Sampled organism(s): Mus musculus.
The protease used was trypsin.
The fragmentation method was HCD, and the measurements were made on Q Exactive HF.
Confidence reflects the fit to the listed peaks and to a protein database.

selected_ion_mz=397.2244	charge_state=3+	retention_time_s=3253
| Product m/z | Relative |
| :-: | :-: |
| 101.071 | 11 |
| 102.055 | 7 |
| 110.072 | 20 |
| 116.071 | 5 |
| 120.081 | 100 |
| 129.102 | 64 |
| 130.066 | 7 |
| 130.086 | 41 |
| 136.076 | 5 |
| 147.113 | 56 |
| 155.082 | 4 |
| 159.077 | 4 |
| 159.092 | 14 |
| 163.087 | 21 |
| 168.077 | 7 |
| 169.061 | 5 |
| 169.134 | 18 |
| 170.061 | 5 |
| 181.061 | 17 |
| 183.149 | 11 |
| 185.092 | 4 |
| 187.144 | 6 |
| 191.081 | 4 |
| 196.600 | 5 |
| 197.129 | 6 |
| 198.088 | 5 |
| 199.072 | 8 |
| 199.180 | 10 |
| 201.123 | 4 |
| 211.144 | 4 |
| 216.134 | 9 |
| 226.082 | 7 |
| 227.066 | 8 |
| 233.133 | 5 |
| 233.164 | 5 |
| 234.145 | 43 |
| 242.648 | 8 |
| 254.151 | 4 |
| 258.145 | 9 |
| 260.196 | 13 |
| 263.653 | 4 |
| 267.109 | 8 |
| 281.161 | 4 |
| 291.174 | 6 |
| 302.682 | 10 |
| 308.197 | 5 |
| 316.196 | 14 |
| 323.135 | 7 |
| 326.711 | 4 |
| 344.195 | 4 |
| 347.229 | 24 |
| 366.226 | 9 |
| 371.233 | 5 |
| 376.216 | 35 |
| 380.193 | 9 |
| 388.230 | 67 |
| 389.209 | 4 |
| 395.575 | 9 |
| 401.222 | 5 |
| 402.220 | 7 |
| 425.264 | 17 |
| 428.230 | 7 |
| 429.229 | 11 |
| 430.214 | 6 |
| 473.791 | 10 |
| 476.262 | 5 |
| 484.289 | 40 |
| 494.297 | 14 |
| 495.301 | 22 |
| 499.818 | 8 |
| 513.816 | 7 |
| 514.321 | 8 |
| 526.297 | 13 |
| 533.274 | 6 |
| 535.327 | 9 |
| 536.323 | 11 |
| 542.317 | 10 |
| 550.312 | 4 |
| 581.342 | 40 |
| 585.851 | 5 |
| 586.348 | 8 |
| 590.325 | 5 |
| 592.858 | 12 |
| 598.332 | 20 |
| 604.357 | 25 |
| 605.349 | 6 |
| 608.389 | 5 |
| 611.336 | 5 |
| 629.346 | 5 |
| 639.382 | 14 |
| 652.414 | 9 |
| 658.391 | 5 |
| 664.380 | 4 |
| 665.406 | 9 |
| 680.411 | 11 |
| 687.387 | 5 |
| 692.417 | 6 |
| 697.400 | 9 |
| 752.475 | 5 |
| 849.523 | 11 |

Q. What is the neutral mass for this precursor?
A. Multiplying (m/z − 1.00728) by 3 gives a neutral mass of 1188.651 Da.

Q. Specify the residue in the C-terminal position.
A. K = lysine.

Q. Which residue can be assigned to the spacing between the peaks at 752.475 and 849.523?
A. Peak-to-peak difference 97.048; matches proline (P), residue mass 97.053.

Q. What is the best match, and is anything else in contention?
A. QDPPIIHELK
ID confidence: 0.99

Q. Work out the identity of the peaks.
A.
129.102: y1-H2O+
147.113: y1+
130.086: y1-NH3+
110.072: imm H
425.264: y7++
639.382: y5+
316.196: y8+++
526.297: y4+
260.196: y2+
849.523: y7+
101.071: a1+
473.791: y8++
380.193: int(IHE)
227.066: b2-NH3+
226.082: b2-H2O+
323.135: b3-H2O+
102.055: imm E
533.274: b5-H2O+
371.233: y3-H2O+
687.387: int(PPIIHE)
752.475: y6+
401.222: b7++
308.197: int(PPI)
263.653: y4++